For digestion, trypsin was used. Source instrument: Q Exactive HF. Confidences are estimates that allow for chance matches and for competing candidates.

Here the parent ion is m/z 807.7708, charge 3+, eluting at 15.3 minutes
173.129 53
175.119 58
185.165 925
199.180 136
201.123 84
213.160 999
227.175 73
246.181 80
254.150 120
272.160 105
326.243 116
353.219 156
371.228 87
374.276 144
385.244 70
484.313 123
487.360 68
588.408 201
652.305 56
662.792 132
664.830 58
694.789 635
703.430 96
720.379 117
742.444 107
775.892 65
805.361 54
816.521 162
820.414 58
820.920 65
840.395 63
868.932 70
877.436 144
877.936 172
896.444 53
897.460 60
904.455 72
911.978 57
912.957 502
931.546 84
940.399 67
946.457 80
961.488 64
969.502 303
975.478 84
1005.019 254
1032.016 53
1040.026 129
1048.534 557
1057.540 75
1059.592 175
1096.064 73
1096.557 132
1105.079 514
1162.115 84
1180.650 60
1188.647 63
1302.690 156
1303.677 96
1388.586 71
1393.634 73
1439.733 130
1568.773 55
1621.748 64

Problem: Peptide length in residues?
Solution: Number of residues: 23.

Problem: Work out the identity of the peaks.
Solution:
b2	213.160
a2	185.165
y20^2+	1048.534
y21^2+	1105.079
y17^2+	912.957
y18^2+	969.502
y19^2+	1005.019
y5	588.408
y16^2+ 13C	877.936
y7	816.521
y12	1302.690
y16^2+	877.436
y3	374.276
LL-28 internal	199.180
y21-17^2+	1096.557
y20-17^2+	1040.026
b5	484.313
LSA-18 internal	254.150
y13^2+	720.379
b3	326.243
LSA internal	272.160
y6	703.430
LS internal	201.123
y8	931.546
y2	246.181
LL internal	227.175
y21-18^2+	1096.064
y16-17^2+	868.932
LLSA internal	385.244
y4	487.360
y14-18^2+	775.892
y15^2+ 13C	820.920
y11	1188.647
y15^2+	820.414
LS-28 internal	173.129

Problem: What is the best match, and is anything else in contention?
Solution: VLLSAIANAEHNEGADIDTLKVK
How sure: confident, 99%
Lower-ranked matches: none found